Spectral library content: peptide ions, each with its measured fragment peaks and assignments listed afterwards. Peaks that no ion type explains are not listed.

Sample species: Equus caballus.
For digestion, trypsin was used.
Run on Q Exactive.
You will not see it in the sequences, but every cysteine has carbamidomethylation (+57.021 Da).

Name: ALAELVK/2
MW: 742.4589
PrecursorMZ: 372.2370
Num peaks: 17
102.055 4 imm(E)
129.102 31 y1-H2O
130.086 17 y1-NH3
147.113 34 y1
157.134 100 a2
185.128 23 b2
228.170 4 a3
229.155 2 y2-NH3
246.181 24 y2
314.171 50 internal LAE
359.265 12 y3
413.239 4 internal AELV
427.255 2 internal LAEL
470.297 4 y4-H2O
488.307 7 y4
559.345 36 y5
672.428 4 y6
Posterior probability: 99%

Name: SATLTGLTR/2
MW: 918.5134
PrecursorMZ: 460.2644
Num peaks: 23
112.087 4 imm(R-NH3)
131.082 72 a2
143.118 6 internal GL-CO
158.092 5 y1-NH3
159.076 45 b2
171.113 5 internal GL
173.092 7 internal AT
175.119 25 y1
187.144 54 internal TL-CO
197.128 9 internal TL-H2O
215.139 18 internal TL
242.113 31 b3-H2O
259.140 13 y2-NH3
260.124 21 b3
276.167 6 y2
355.198 8 b4-H2O
372.224 10 y3-NH3
389.250 4 y3
446.272 38 y4
530.294 4 y5-NH3
547.320 100 y5
660.404 33 y6
761.452 29 y7
Posterior probability: 99%